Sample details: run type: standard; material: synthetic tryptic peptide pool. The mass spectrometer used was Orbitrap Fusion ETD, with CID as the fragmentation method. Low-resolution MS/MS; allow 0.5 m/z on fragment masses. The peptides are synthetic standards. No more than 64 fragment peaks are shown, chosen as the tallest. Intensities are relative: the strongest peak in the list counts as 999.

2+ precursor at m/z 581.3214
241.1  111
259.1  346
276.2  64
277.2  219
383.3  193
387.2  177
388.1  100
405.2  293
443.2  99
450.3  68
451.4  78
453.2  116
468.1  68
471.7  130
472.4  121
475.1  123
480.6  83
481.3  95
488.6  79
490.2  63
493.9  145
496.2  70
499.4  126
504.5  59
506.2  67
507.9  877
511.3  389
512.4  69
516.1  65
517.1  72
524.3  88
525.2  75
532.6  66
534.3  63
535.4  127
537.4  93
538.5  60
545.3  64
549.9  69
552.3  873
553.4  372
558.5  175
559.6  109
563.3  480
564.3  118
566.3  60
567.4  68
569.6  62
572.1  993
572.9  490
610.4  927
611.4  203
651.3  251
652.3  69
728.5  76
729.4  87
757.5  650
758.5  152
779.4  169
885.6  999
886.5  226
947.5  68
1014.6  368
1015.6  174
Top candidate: RLLQVFQEE (0.99)
Mods: none
Chemical formula: C52H84N14O16
Monoisotopic mass: 1160.6190 Da
Mass error: +8.0 ppm
Share of listed intensity explained: 68%
Bond coverage: 6 of 8
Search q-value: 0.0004
Specificity: one end was not made by the enzyme
Explained peaks:
* 885.6 = b7
* 572.1 = precursor-H2O(2+)
* 610.4 = b5
* 507.9 = b8(2+)
* 552.3 = y4
* 757.5 = b6
* 511.3 = b4
* 553.4 = y4 M+1
* 1014.6 = b8
* 259.1 = y2-H2O
* 405.2 = y3
* 651.3 = y5
* 886.5 = b7 M+1
* 277.2 = y2
* 611.4 = b5 M+1
* 383.3 = b3
* 387.2 = y3-H2O
* 1015.6 = b8 M+1
* 779.4 = y6
* 758.5 = b6 M+1
* 443.2 = b7(2+)
* 729.4 = a6
* 512.4 = b4 M+1
* 652.3 = y5 M+1
* 534.3 = y4-H2O